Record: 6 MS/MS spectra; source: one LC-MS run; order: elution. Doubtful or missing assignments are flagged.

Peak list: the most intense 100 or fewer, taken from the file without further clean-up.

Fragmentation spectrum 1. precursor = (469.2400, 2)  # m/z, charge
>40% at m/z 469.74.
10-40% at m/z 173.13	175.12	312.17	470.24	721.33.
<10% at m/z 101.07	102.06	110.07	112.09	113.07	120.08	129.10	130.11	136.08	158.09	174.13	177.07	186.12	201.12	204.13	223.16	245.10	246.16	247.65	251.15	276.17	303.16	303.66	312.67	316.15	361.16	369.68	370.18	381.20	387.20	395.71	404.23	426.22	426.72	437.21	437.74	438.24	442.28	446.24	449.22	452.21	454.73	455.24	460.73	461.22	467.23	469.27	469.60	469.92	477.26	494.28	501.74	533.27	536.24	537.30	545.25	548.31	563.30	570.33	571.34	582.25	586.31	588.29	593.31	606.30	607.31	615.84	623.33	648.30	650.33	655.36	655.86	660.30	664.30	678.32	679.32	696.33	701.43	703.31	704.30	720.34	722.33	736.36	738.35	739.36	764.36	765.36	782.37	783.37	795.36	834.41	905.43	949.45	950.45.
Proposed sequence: no reliable match

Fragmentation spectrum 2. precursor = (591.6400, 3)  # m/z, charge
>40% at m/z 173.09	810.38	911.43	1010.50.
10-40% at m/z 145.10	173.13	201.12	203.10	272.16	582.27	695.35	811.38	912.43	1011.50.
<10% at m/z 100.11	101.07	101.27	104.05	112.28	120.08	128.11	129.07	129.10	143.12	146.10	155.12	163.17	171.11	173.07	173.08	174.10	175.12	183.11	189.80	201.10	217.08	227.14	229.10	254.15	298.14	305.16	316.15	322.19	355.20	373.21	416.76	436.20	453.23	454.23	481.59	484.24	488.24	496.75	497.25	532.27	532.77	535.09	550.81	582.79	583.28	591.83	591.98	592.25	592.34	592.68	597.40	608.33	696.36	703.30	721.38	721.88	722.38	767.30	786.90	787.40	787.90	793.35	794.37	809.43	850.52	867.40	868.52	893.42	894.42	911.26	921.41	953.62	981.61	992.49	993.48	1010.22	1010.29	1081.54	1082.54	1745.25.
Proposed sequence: TVMPEDVERMVPLTR
Posterior probability: 0.70
Ion assignments: [(104.05, "imm M"), (173.13, "a2"), (175.12, "y1"), (183.11, "b2-18"), (201.12, "b2"), (550.81, "y9(2+)"), (608.33, "y10(2+)"), (721.38, "y12(2+)"), (721.88, "y12(2+) isotope"), (722.38, "y12(2+) 2nd isotope"), (786.90, "y13(2+)"), (787.40, "y13(2+) isotope"), (787.90, "y13(2+) 2nd isotope")]
Apparently also in the isolation window: TAVTDIEMFR, charge 2, m/z 591.80; its peaks: b2 173.09, b3 272.16, y2 322.19, b4 373.21, y3 453.23, b5 488.24, y4 582.27, y5 695.35, y6 810.38, y7 911.43, y8 1010.50, y9 1081.54

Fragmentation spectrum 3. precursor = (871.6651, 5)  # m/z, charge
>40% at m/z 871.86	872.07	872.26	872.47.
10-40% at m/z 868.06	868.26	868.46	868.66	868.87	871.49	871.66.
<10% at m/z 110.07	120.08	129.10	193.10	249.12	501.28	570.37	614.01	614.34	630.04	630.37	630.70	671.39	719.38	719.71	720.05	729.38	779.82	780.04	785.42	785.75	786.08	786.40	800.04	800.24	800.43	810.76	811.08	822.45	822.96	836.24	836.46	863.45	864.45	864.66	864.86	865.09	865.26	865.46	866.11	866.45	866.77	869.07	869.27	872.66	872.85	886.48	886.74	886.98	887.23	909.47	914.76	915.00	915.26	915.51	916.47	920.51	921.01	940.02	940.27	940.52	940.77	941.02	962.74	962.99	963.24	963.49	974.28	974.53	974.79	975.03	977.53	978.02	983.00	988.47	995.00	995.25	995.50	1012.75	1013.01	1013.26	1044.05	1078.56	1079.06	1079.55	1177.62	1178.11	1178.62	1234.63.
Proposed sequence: no reliable match

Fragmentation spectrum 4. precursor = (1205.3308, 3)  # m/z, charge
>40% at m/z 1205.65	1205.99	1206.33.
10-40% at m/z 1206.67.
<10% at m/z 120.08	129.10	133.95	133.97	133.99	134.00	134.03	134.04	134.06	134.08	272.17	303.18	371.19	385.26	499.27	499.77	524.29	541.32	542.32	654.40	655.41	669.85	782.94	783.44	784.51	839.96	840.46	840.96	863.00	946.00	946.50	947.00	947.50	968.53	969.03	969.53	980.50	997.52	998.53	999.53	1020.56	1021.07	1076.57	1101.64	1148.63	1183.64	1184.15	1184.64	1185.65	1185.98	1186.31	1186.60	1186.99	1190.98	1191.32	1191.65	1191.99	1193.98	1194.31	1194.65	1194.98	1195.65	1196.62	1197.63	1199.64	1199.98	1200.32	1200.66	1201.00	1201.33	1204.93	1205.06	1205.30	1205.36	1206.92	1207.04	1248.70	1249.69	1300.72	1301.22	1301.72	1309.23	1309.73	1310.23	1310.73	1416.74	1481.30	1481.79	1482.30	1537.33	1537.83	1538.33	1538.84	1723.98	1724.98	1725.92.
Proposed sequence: unassigned

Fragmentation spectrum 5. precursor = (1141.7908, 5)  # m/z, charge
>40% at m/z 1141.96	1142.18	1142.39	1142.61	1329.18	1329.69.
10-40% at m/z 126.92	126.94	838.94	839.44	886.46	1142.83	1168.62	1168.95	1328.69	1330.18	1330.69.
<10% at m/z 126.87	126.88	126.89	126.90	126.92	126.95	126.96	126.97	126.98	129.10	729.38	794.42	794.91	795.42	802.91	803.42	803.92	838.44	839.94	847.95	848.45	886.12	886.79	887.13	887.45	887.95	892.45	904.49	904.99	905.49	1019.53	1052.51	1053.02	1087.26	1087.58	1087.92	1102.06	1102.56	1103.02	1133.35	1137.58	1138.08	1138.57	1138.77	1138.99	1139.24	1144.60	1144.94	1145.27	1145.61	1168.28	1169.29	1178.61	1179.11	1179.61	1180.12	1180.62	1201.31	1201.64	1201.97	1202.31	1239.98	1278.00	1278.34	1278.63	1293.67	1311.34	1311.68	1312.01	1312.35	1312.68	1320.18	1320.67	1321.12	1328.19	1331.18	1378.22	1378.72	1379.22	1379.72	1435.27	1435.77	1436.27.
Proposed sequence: no reliable match

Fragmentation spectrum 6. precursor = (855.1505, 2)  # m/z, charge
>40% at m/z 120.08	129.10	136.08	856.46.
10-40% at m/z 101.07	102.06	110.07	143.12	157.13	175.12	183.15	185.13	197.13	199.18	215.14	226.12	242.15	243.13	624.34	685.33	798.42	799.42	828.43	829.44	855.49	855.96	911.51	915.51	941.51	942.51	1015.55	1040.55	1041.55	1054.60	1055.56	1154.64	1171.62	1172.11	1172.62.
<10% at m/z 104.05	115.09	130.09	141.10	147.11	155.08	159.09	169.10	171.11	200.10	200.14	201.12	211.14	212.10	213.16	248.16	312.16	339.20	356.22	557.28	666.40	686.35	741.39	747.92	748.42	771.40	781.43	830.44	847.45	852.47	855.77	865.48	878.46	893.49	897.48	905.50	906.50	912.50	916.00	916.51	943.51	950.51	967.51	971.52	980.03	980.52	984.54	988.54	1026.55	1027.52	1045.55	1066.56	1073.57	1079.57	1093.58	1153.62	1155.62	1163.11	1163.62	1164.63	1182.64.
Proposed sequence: none found

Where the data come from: Biological source: Akkermansia muciniphila ATCC BAA-835. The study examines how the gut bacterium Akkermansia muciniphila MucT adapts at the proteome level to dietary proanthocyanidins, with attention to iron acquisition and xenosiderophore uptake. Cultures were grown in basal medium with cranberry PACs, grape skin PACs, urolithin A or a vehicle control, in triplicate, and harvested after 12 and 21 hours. Sample details: strain: MucT (ATCC BAA-835); material: cells; medium: basal medium; treatment: vehicle control; time: 21 h. The protease used was trypsin. The fragmentation method was HCD, and the measurements were made on Orbitrap Exploris 480.